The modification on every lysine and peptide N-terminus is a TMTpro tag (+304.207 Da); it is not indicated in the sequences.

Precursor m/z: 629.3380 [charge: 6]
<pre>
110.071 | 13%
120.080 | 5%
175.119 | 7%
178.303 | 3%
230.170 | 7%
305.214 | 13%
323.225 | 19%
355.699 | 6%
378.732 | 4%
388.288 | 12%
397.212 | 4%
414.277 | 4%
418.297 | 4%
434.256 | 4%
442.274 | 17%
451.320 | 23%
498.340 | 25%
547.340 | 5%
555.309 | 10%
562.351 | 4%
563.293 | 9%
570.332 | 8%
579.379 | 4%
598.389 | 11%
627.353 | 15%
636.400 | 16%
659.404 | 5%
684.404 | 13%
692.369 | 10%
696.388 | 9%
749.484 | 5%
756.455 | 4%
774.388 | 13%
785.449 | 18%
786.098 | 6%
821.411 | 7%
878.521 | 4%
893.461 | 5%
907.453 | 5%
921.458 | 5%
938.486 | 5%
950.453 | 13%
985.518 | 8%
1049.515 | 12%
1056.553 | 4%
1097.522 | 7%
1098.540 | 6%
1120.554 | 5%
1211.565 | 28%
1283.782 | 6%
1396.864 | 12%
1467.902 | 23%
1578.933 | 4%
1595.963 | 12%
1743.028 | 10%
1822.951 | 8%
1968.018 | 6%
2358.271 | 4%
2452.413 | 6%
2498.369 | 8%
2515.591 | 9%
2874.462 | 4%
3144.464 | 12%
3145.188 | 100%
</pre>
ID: SYHEEFNPPKEPM[+15.9949]KDDITGEPLIR (confidence 90%)
Theoretical neutral mass: 3769.9807 Da | Error: +1.0 ppm | Explained intensity: 27% | Bond coverage: 10 of 23 | Taxon: Mus musculus | Order not fixed by the main ion series: S1-Y2, P8-I17, G19-E20, P21-I23
Annotation:
mz,ion
110.071,immonium H
120.080,immonium F
175.119,y1+
305.214,whole tag
498.340,y4+
555.309,b2+
659.404,PKE internal
684.404,y6+
692.369,b3+
756.455,PPKE internal
785.449,y7+
821.411,b4+
907.453,PM[+15.9949]KDD internal
950.453,b5+
1097.522,b6+
1211.565,b7+

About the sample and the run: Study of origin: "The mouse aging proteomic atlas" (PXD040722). The biological source of the sample is Mus musculus. Sample details: strain: C57BL/6J; genotype: wild type; mixed in run: ages 6, 15, 24 and 30 months. The protein sample was treated with trypsin for digestion. Note that the instrument was Orbitrap Fusion Lumos.